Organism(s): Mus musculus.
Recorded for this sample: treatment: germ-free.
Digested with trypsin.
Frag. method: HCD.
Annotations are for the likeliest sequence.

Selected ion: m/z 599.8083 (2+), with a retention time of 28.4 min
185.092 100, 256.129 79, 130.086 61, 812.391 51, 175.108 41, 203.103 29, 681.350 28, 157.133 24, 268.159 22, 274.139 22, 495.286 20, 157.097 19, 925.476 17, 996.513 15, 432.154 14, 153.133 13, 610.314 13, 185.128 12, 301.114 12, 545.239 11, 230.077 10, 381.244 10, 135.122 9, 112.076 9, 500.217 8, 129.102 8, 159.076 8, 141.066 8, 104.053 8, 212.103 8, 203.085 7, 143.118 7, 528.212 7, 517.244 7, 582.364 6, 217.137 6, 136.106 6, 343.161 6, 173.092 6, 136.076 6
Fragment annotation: 153.133 is y1, 268.159 is y2, 381.244 is y3, 495.286 is y4, 610.314 is y5, 681.350 is y6, 812.391 is y7, 925.476 is y8, 996.513 is y9, 203.103 is b2, 274.139 is b3, 135.122 is y1-H2O, 136.106 is y1-NH3, 185.092 is b2-H2O, 256.129 is b3-H2O, 175.108 is a2, 157.133 is internal-AI-CO, 173.092 is internal-TA, 185.128 is internal-AI, 203.085 is internal-MA, 230.077 is internal-DN, 301.114 is internal-ADN, 343.161 is internal-DNI, 432.154 is internal-MADN, 104.053 is imm. M
Proposed sequence: TTAIMADNIDK[+6.0201] (99%)
Modifications: a heavy SILAC label on K11
Elemental formula: C43[13C]6H85N13O19S
Theoretical neutral mass: 1197.6007 Da
Error: +1.1 ppm
Bonds covered: 9 of 10
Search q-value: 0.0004